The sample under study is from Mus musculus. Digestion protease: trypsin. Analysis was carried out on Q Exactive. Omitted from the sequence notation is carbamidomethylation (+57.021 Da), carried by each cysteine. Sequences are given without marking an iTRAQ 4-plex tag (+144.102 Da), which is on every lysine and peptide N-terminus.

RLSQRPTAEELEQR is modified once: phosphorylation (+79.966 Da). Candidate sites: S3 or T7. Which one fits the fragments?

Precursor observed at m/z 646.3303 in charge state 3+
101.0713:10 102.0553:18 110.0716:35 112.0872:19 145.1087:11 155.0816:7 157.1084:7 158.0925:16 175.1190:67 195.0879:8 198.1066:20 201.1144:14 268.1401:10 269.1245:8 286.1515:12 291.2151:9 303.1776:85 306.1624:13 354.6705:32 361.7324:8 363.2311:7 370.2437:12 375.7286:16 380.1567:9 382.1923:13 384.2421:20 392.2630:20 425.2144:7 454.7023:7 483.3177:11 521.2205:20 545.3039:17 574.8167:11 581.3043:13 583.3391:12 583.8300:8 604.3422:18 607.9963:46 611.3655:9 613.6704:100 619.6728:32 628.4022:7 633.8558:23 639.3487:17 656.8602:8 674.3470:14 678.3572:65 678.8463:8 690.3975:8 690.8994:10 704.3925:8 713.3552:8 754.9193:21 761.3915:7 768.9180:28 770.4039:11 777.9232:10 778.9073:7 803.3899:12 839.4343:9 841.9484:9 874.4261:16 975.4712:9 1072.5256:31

y_11^2 at 678.8463, y_8 at 975.4712 and y_9 at 1072.5256 can be explained by S3 but not by T7. So it is S3: RLS(+79.97)QRPTAEELEQR.

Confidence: 99%
Peak labels: 101.0713 is Q immonium, 102.0553 is E immonium, 112.0872 is R-NH3 immonium, 145.1087 is cleaved tag, 157.1084 is y_1-H2O, 158.0925 is y_1-NH3, 175.1190 is y_1, 286.1515 is y_2-NH3, 303.1776 is y_2, 384.2421 is b_5-H3PO4^2, 483.3177 is b_3-H3PO4, 545.3039 is y_4, 613.6704 is parent-H3PO4^3, 674.3470 is y_5, 678.8463 is y_11^2, 704.3925 is b_11-H3PO4^2, 713.3552 is y_12-H3PO4^2, 768.9180 is b_12-H3PO4^2, 803.3899 is y_6, 874.4261 is y_7, 975.4712 is y_8, 1072.5256 is y_9